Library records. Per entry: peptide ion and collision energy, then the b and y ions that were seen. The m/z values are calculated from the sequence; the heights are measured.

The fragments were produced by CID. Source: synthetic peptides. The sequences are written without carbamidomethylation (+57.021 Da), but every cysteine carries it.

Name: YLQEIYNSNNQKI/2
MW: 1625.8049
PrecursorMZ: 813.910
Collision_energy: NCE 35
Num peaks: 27
260.1969 57 y2
277.1547 25 b2
388.2554 62 y3
405.2133 97 b3
409.2118 4 y7++
490.7434 18 y8++
502.2984 108 y4
534.2559 260 b4
547.2855 10 y9++
611.8068 20 y10++
616.3413 123 y5
647.3399 486 b5
675.8361 419 y11++
703.3734 304 y6
732.3781 44 y12++
748.3624 64 b12++
817.4163 15 y7
924.4462 190 b7
980.4796 999 y8
1011.4782 73 b8
1093.5636 247 y9
1125.5211 73 b9
1222.6062 261 y10
1239.5641 84 b10
1350.6648 139 y11
1367.6227 267 b11
1495.7175 7 b12

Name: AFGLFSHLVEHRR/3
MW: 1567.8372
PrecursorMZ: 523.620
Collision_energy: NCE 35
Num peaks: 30
166.1137 1 y2++
175.1190 12 y1
219.1128 95 b2
234.6431 26 y3++
276.1343 67 b3
299.1644 7 y4++
331.2201 3 y2
348.6986 7 y5++
389.2183 28 b4
405.2407 24 y6++
468.2790 22 y3
473.7701 40 y7++
486.7687 85 b9++
517.2861 219 y8++
536.2867 6 b5
551.2900 5 b10++
590.8203 374 y9++
597.3216 14 y4
619.8195 15 b11++
623.3188 8 b6
647.3624 122 y10++
675.8731 999 y11++
696.3900 1 y5
697.8701 35 b12++
749.4073 89 y12++
760.3777 8 b7
809.4741 1 y6
873.4617 2 b8
946.5330 2 y7
1101.5728 7 b10

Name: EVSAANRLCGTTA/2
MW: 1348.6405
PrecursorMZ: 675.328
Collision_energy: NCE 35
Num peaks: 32
191.1026 21 y2
229.1183 27 b2
292.1503 20 y3
316.1503 12 b3
349.1718 57 y4
387.1874 18 b4
389.6974 5 y7++
421.2299 13 b8++
458.2245 47 b5
482.2375 15 y9++
501.2453 31 b9++
509.2024 377 y5
517.7560 28 y10++
529.7560 23 b10++
561.2720 171 y11++
572.2675 83 b6
580.2798 122 b11++
610.8062 25 y12++
622.2865 999 y6
630.8037 452 b12++
728.3686 141 b7
778.3876 96 y7
841.4526 505 b8
892.4305 214 y8
963.4677 158 y9
1001.4833 552 b9
1034.5048 69 y10
1058.5048 73 b10
1121.5367 163 y11
1159.5525 253 b11
1220.6052 1 y12
1260.6001 1 b12

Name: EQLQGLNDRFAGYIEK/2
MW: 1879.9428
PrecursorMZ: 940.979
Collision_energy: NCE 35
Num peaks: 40
276.1554 72 y2
371.1925 60 b3
389.2395 174 y3
492.2691 12 y8++
499.2511 43 b4
549.7825 21 y9++
552.3028 66 y4
556.2725 2 b5
601.3016 52 b10++
606.8040 43 y10++
609.3243 280 y5
663.3461 70 y11++
665.3309 100 b12++
669.3566 78 b6
680.3614 190 y6
691.8568 115 y12++
746.8626 146 b13++
755.8860 150 y13++
783.3995 135 b7
803.4046 124 b14++
812.4281 537 y14++
827.4298 247 y7
867.9259 375 b15++
876.4574 999 y15++
898.4265 238 b8
983.5309 749 y8
1054.5276 105 b9
1098.5579 147 y9
1201.5961 85 b10
1212.6007 218 y10
1272.6332 309 b11
1325.6848 78 y11
1329.6545 124 b12
1382.7063 400 y12
1492.7179 375 b13
1510.7649 96 y13
1605.8020 356 b14
1623.8489 39 y14
1734.8446 135 b15
1751.9075 19 y15

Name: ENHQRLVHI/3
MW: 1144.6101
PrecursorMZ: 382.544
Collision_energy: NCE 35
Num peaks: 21
132.1019 354 y1
135.0840 1 y2++
191.0795 1 b3++
241.1603 3 y4++
244.0928 37 b2
255.1088 7 b4++
269.1608 80 y2
319.2108 177 y5++
333.1593 745 b5++
368.2292 63 y3
383.2401 250 y6++
439.2356 62 b7++
451.7696 372 y7++
481.3133 75 y4
507.7650 999 b8++
508.7910 549 y8++
637.4144 2 y5
665.3114 1 b5
765.4730 4 y6
778.3954 3 b6
877.4639 22 b7

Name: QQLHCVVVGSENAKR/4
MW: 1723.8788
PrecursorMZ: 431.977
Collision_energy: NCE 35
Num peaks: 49
152.1106 1 y2++
175.1190 42 y1
187.6292 12 y3++
206.4504 1 y5+++
235.4610 3 y6+++
244.6506 154 y4++
254.1373 22 b4++
254.4682 7 y7+++
257.1244 15 b2
287.4910 84 y8+++
303.2139 33 y2
309.1719 18 y5++
320.5138 56 y9+++
334.1527 23 b5++
352.6879 137 y6++
353.5366 107 y10+++
370.2085 24 b3
381.1987 734 y7++
383.6869 52 b6++
406.8802 364 y11+++
430.7329 10 y8++
433.2211 1 b7++
452.5665 116 y12+++
480.2671 999 y9++
488.2939 102 y4
490.2611 266 y13+++
507.2674 22 b4
511.2660 16 b9++
517.5963 15 b14+++
529.8013 231 y10++
532.9473 21 y14+++
554.7820 21 b10++
609.8166 202 y11++
617.3365 32 y5
619.3033 9 b11++
667.2980 22 b5
676.3248 5 b12++
678.3461 5 y12++
704.3686 51 y6
711.8433 1 b13++
761.3900 85 y7
766.3665 9 b6
775.8908 1 b14++
798.9174 1 y14++
860.4584 10 y8
865.4349 5 b7
959.5269 3 y9
964.5033 1 b8
1021.5248 1 b9

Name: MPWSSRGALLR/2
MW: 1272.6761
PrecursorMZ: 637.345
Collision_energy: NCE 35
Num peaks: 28
229.1005 43 b2
265.1765 14 y5++
288.2030 103 y2
343.2270 47 y6++
373.1761 26 b6++
386.7430 32 y7++
401.2871 65 y3
401.6869 65 b7++
415.1798 229 b3
430.2591 197 y8++
437.2054 78 b8++
472.3242 114 y4
502.2119 111 b4
523.2987 197 y9++
529.3456 517 y5
550.2895 193 b10++
571.8251 283 y10++
589.2439 81 b5
685.4468 52 y6
745.3450 229 b6
772.4788 74 y7
802.3665 46 b7
859.5108 143 y8
873.4036 153 b8
986.4877 343 b9
1045.5901 56 y9
1099.5717 999 b10
1142.6429 22 y10

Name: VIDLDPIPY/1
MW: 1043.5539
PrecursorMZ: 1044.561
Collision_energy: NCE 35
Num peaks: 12
328.1867 16 b3
392.2180 2 y3
441.2708 20 b4
489.2708 102 y4
556.2977 140 b5
604.2977 23 y5
653.3505 152 b6
717.3818 7 y6
766.4345 999 b7
832.4087 9 y7
863.4873 29 b8
945.4928 1 y8

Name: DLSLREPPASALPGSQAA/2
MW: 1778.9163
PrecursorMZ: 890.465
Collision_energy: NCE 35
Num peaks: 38
289.1506 4 y3
316.1503 2 b3
376.1827 6 y4
429.2344 2 b4
433.2041 1 y5
530.2569 712 y6
533.7800 1 b10++
569.2986 2 b11++
585.3355 42 b5
625.8406 10 b12++
643.3409 116 y7
674.3670 9 b13++
676.3519 12 y14++
702.8777 13 b14++
714.3781 213 y8
732.8939 34 y15++
746.3937 19 b15++
776.4099 67 y16++
801.4101 138 y9
810.4230 110 b16++
811.4308 17 b7
845.9416 402 b17++
872.4472 54 y10
908.4836 4 b8
969.5000 12 y11
979.5208 67 b9
1066.5527 220 y12
1137.5898 128 b11
1195.5953 39 y13
1250.6740 999 b12
1347.7267 5 b13
1351.6964 18 y14
1404.7482 8 b14
1464.7805 3 y15
1491.7802 22 b15
1551.8125 1 y16
1619.8387 1 b16
1664.8966 1 y17